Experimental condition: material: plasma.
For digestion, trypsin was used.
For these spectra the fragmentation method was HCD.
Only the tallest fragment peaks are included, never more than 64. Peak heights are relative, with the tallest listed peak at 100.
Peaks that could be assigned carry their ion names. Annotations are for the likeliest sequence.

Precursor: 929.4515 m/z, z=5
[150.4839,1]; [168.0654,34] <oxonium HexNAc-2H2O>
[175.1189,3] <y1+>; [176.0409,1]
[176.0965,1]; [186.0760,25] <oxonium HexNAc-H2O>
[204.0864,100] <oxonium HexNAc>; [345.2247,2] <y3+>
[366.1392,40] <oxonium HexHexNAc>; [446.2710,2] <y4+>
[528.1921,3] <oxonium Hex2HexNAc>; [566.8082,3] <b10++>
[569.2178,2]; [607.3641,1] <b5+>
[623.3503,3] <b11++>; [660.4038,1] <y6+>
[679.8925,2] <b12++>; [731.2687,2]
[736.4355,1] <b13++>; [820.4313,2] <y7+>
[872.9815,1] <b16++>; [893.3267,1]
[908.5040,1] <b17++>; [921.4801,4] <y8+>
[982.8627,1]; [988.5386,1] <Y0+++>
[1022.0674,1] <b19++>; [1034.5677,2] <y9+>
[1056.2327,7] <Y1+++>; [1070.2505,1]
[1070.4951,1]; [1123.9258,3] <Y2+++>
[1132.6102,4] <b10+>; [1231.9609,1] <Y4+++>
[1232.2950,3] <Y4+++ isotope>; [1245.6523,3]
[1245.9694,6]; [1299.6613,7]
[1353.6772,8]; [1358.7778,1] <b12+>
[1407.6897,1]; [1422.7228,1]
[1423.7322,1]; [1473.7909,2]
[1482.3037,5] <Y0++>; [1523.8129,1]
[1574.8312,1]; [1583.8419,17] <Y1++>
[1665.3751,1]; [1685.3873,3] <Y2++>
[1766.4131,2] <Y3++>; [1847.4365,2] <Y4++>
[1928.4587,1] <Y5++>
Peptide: LSLHRPALEDLLLGSEANLTC(+57.02)TLTGLR with an N-glycan of about 1679 Da, composition not settled, taking the precursor as the M+1 isotope peak (probable, 90%)
Neutral mass: 4642.221 Da